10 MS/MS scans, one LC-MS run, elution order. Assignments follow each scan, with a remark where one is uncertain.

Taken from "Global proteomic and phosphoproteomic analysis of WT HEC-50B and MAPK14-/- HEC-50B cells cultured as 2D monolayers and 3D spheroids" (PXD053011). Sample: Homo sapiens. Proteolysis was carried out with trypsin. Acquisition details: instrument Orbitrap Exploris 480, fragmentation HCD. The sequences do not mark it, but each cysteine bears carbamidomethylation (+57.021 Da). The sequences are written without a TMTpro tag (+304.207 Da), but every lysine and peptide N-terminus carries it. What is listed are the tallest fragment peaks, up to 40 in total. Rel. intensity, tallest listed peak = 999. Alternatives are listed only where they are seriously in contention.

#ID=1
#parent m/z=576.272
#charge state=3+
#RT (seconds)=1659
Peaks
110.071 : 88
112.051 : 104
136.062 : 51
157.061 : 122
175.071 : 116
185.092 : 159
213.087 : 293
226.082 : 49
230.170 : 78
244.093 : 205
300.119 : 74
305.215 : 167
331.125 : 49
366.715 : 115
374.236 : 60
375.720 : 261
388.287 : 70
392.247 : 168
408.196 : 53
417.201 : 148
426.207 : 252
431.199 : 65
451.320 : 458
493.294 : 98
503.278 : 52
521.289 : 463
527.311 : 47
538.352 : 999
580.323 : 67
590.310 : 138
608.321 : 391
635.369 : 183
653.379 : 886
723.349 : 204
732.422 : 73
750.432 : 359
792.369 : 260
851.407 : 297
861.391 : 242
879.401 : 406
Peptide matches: {"SESDS[Phospho]SPDSK": "60%", "SESDSS[Phospho]PDSK": "35%"}
Fragment annotation for the first candidate:
ion	m/z
int SP	185.092
int PD	213.087
int SPD	300.119
intact tag	305.215
y4-H2O++	366.715
y4++	375.720
b1	392.247
y1	451.320
a2	493.294
b2-H2O	503.278
b2	521.289
y2	538.352
a3	580.323
b3-H2O	590.310
b3	608.321
y3-H2O	635.369
y3	653.379
b4	723.349
y4-H2O	732.422
y4	750.432
b5-H3PO4	792.369
b6-H3PO4	879.401

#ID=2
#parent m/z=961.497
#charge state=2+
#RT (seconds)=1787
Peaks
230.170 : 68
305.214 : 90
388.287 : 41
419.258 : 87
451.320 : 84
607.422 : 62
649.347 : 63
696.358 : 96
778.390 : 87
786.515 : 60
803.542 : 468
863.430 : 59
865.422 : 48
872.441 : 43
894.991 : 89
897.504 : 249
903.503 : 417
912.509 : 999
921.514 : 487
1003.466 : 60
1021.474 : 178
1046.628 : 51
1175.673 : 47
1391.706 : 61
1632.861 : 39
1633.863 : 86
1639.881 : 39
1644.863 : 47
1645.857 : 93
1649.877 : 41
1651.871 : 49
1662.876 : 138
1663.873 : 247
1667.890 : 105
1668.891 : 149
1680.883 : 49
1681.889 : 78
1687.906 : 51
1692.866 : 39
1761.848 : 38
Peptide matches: {"NTEESSS[Phospho]PVRK": "90%", "NTEESS[Phospho]SPVRK": "5%"}
Elemental formula: C65[13C]14H135N18[15N]4O30P; Intensity explained: 44%; Cleavages seen: 7 of 10
Fragment annotation for the first candidate:
ion	m/z
intact tag	305.214
b1	419.258
y1	451.320
y2	607.422
b3	649.347
b4	778.390
y4-NH3	786.515
y4	803.542
b5	865.422
precursor-H3PO4++	912.509
b7-H3PO4	1021.474
y7-H3PO4	1046.628
y8-H3PO4	1175.673

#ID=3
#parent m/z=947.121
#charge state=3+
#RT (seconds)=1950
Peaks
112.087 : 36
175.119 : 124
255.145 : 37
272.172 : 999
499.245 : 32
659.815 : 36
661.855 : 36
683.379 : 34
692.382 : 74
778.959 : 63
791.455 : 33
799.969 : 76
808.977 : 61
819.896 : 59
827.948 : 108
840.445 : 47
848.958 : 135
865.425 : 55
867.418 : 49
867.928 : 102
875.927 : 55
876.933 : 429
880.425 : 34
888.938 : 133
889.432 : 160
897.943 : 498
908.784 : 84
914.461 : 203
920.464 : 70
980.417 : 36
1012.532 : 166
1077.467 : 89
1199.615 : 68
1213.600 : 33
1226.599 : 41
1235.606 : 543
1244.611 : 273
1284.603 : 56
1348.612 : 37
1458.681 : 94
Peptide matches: {"ACRPPGS[Phospho]PGRAPPPTPAPSGCDPR": "90%"}
Elemental formula: C110[13C]7H189N36[15N]2O38PS2; Intensity explained: 44%; Cleavages seen: 4 of 23
Fragment annotation:
ion	m/z
imm. R-NH3	112.087
y1	175.119
y2-NH3	255.145
y2	272.172
b10-H3PO4++	661.855
b3	692.382
y17++	865.425
precursor-H3PO4+++	914.461
b7-H3PO4	1012.532
b22-H3PO4++	1235.606
b22++	1284.603

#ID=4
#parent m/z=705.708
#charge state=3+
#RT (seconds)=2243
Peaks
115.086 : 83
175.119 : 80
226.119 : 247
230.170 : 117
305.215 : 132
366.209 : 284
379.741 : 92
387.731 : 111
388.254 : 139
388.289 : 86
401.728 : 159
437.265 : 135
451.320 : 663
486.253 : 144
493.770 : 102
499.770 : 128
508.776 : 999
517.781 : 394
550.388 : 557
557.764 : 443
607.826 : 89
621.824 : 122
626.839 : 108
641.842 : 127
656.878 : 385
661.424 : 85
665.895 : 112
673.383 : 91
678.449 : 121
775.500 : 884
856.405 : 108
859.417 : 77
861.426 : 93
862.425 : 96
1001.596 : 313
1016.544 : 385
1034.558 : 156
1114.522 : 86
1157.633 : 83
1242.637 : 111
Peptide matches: {"NRSS[Phospho]AVDPEPQVK": "70%", "NRS[Phospho]SAVDPEPQVK": "25%"}
Fragment annotation for the first candidate:
ion	m/z
int PQ	226.119
intact tag	305.215
b4-H3PO4++	366.209
y4-NH3++	379.741
y4++	388.254
b5-H3PO4++	401.728
y1	451.320
b7-H3PO4++	508.776
y2	550.388
b7++	557.764
b9-H3PO4++	621.824
y3-NH3	661.424
y3	678.449
y4	775.500
y6	1001.596
b7-H3PO4	1016.544
b7	1114.522
b9-H3PO4	1242.637

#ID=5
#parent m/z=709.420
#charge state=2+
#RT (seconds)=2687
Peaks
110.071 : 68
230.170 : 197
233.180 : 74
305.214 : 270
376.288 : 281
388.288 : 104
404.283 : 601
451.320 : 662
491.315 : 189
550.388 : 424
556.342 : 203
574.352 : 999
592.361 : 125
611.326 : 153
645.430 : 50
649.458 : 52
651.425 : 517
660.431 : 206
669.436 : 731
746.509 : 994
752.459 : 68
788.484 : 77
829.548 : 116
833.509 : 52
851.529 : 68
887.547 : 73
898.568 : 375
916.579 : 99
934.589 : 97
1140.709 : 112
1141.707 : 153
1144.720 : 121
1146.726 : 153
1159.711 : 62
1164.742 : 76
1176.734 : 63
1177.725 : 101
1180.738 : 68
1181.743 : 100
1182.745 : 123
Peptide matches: {"VST[Phospho]PVVK": "99%"}
Elemental formula: C49[13C]14H111N10[15N]4O19P; Intensity explained: 54%; Cleavages seen: 6 of 6
Fragment annotation:
ion	m/z
intact tag	305.214
a1	376.288
b1	404.283
y1	451.320
b2	491.315
y2	550.388
b3-H3PO4	574.352
y3	649.458
precursor-H3PO4++	660.431
y4	746.509
y5-H3PO4	829.548
y6-H3PO4	916.579

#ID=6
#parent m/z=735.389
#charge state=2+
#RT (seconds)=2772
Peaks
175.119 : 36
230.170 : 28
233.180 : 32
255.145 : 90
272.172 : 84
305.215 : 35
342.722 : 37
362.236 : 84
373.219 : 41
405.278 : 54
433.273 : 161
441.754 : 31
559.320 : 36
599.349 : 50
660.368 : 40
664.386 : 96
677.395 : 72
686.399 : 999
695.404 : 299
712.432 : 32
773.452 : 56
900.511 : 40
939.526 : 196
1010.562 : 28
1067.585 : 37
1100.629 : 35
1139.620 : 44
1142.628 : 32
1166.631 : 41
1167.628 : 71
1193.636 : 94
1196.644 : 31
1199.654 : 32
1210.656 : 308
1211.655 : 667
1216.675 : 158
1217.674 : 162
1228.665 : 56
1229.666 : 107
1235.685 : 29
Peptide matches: {"GAPS[Phospho]ITSVTPR": "99%"}
Elemental formula: C54[13C]7H106N15[15N]2O22P; Intensity explained: 46%; Cleavages seen: 8 of 10
Fragment annotation:
ion	m/z
y1	175.119
y2-NH3	255.145
y2	272.172
intact tag	305.215
b1	362.236
y3	373.219
a2	405.278
b2	433.273
y5	559.320
b4-H3PO4	599.349
y6	660.368
precursor-H3PO4++	686.399
b5-H3PO4	712.432
y7	773.452
b7-H3PO4	900.511
y9-H3PO4	939.526
y10-H3PO4	1010.562
b9-H3PO4	1100.629

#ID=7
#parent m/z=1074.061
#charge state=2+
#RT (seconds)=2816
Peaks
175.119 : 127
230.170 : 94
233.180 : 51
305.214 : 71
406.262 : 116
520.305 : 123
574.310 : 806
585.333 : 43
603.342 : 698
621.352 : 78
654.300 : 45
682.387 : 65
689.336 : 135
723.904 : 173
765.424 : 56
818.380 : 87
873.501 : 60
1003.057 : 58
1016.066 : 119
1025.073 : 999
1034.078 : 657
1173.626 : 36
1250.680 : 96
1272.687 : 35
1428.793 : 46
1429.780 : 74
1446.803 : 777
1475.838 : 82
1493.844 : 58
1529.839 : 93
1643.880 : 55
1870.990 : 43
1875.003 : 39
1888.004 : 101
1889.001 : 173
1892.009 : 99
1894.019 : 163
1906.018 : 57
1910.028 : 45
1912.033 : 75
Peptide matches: {"TNT[Phospho]PVKEDWNVR": "99%"}
Elemental formula: C79[13C]14H150N21[15N]4O30P; Intensity explained: 69%; Cleavages seen: 8 of 11
Fragment annotation:
ion	m/z
y1	175.119
intact tag	305.214
b1	406.262
b2	520.305
y4	574.310
b3-H3PO4	603.342
y5	689.336
y9++	723.904
y10-H3PO4++	765.424
y6	818.380
int PVKED	873.501
precursor-H3PO4++	1025.073
y7	1250.680
y9-H2O	1428.793
y9-NH3	1429.780
y9	1446.803
b8-H3PO4	1475.838
y10-H3PO4	1529.839
y11-H3PO4	1643.880

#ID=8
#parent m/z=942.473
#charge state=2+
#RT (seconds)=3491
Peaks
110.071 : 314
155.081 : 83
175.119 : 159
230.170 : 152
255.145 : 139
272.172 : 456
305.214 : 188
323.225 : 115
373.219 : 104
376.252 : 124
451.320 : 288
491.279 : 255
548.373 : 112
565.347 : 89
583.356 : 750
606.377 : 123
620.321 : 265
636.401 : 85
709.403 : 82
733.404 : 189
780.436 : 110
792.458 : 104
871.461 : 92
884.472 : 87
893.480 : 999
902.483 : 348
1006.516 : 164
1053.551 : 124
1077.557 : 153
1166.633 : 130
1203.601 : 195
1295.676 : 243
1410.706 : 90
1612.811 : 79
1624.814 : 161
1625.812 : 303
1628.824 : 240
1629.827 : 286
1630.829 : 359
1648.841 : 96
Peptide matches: {"ADEICIAGS[Phospho]PLTPR": "90%"}
Elemental formula: C71[13C]7H132N19[15N]2O28PS; Intensity explained: 59%; Cleavages seen: 10 of 13
Fragment annotation:
ion	m/z
y1	175.119
y2-NH3	255.145
y2	272.172
intact tag	305.214
y3	373.219
b1	376.252
b2	491.279
y5-H2O	565.347
y5	583.356
b3	620.321
y7-H3PO4	709.403
b4	733.404
y8-H3PO4	780.436
precursor-H3PO4++	893.480
b6	1006.516
y10-H3PO4	1053.551
b7	1077.557
y11-H3PO4	1166.633
b9-H3PO4	1203.601
y12-H3PO4	1295.676
y13-H3PO4	1410.706

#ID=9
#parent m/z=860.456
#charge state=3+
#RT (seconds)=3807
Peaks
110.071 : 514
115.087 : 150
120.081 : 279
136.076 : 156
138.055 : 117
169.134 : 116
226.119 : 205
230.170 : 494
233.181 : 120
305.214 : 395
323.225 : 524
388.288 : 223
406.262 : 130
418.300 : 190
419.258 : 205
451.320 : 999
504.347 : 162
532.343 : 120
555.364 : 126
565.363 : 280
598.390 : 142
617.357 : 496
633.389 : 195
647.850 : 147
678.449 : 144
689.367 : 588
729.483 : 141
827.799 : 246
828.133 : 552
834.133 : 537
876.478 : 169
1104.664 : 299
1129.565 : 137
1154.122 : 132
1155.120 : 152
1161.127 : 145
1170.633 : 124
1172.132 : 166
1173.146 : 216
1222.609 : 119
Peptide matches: {"NITFTCPRT[Phospho]PSELINK": "95%", "NITFT[Phospho]CPRTPSELINK": "5%"}
Elemental formula: C98[13C]14H186N25[15N]4O35PS; Intensity explained: 45%; Cleavages seen: 8 of 15
Fragment annotation for the first candidate:
ion	m/z
imm. F	120.081
intact tag	305.214
b1	419.258
y1	451.320
a2	504.347
b2	532.343
y2	565.363
b3	633.389
b8++	647.850
y3	678.449
b9-H3PO4++	689.367
precursor-H3PO4+++	827.799
precursor-H3PO4+++ isotope	828.133
y7	1104.664

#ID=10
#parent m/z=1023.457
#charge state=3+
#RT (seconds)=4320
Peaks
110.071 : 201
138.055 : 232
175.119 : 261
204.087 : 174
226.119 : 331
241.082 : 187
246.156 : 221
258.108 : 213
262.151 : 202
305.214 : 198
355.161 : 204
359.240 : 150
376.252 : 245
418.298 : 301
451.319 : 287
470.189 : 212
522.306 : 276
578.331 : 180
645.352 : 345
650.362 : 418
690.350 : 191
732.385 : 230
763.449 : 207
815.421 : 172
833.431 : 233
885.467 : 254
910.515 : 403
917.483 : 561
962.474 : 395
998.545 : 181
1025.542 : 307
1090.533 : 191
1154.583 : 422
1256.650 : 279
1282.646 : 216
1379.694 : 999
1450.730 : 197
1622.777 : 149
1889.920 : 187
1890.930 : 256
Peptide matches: {"AAS[Phospho]ESTEQEEGDAPQEDFIQYIAR": "50%", "AASES[Phospho]TEQEEGDAPQEDFIQYIAR": "35%", "AASEST[Phospho]EQEEGDAPQEDFIQYIAR": "10%"}
Fragment annotation for the first candidate:
ion	m/z
y1	175.119
int PQ	226.119
y2	246.156
int EQ	258.108
intact tag	305.214
int PQE	355.161
y3	359.240
b1	376.252
int PQED	470.189
y4	522.306
b4-H3PO4	645.352
y5	650.362
y11++	690.350
b5-H3PO4	732.385
y6	763.449
b6-H3PO4	833.431
y7	910.515
b7-H3PO4	962.474
y8	1025.542
b8-H3PO4	1090.533
y9	1154.583
y10	1282.646
y11	1379.694
y12	1450.730
y14	1622.777